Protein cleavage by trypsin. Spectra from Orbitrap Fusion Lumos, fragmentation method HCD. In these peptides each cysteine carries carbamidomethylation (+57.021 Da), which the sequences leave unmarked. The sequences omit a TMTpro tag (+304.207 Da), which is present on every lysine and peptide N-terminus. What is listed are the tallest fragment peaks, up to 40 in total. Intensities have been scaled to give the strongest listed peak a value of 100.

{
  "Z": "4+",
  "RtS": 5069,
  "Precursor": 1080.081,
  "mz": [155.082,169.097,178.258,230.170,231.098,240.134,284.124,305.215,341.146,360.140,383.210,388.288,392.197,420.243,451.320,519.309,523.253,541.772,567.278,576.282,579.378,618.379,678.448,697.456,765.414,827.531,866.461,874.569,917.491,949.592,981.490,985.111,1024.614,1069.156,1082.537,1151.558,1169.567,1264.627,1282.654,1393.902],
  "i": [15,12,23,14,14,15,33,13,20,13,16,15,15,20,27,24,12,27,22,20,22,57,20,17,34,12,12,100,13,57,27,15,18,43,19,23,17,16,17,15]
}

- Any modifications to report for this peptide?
  Yes, the peptide bears oxidation on M4.

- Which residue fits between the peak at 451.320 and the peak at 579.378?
  Gap of 128.058 observed, consistent with residue mass 128.059 for glutamine (Q).

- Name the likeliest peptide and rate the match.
  * DVVM(+15.99)TDTSITEEQAGPGEPAAPFFISKPVVQK (fairly high, 90%)

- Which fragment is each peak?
  451.320 y1, 579.378 y2, 678.448 y3, 874.569 y5, 1393.902 y7, 697.456 y7²⁺, 827.531 y9²⁺, 949.592 y11²⁺, 985.111 y12²⁺, 1069.156 y14²⁺, 420.243 b1, 519.309 b2, 618.379 b3, 765.414 b4, 866.461 b5, 981.490 b6, 1082.537 b7, 1169.567 b8, 1282.654 b9, 917.491 b6-CH4SO, 1151.558 b8-H2O, 155.082 int(GP), 169.097 int(PA), 231.098 int(TE), 240.134 int(PAA), 284.124 int(PGE), 341.146 int(GPGE), 360.140 int(TEE), 392.197 int(PFF), 523.253 int(PGEPAA), 1024.614 int(PFFISK), 305.215 intact tag

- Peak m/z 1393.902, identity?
  Ion y7 is the peak at m/z 1393.902: the last 7 residues (SKPVVQK), charge 1+.

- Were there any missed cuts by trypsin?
  Missed sites: 0.

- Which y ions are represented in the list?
  y1, y2, y3, y5, y7, y9, y11, y12 and y14.

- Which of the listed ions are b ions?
  b1, b2, b3, b4, b5, b6, b7, b8 and b9.